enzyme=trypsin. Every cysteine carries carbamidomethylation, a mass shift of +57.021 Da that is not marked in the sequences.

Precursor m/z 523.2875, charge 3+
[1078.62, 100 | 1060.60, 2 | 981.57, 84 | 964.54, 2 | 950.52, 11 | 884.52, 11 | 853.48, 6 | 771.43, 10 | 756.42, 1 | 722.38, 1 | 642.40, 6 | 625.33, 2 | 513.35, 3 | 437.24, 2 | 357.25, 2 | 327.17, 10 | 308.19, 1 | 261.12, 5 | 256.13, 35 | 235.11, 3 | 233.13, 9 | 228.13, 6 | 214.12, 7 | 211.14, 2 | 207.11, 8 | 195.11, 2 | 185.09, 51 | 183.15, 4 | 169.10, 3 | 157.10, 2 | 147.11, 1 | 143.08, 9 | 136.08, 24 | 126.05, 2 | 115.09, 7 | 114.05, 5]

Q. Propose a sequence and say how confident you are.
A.
1. (+42.01)-AAAAYPPLEERPLK	99%

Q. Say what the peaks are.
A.
ion	m/z
b1	114.05
int. AA-28	115.09
Y immonium	136.08
int. AA	143.08
y1	147.11
a2	157.10
int. PL-28	183.15
b2	185.09
int. PP	195.11
int. AY-28	207.11
int. PL	211.14
int. AAA	214.12
a3	228.13
int. YP-28	233.13
int. AY	235.11
b3	256.13
int. YP	261.12
int. PPL	308.19
b4	327.17
y3	357.25
int. PPLE	437.24
y4	513.35
int. PLEER	625.33
y5	642.40
y6	771.43
y7	884.52
y8-17	964.54
y8	981.57
y9-18	1060.60
y9	1078.62

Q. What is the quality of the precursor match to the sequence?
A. That is an error of 0.0 ppm, since the calculated m/z is 523.2875.

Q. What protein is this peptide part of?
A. Phosphomannomutase (SMACR_00611, A0A8S8ZKK7), residues 2 to 15.

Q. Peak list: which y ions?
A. y1, y3, y4, y5, y6, y7, y8 and y9.

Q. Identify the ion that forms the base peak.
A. The peak at m/z 1078.62 is assigned to y9, which represents the last 9 residues (PPLEERPLK), charge 1+.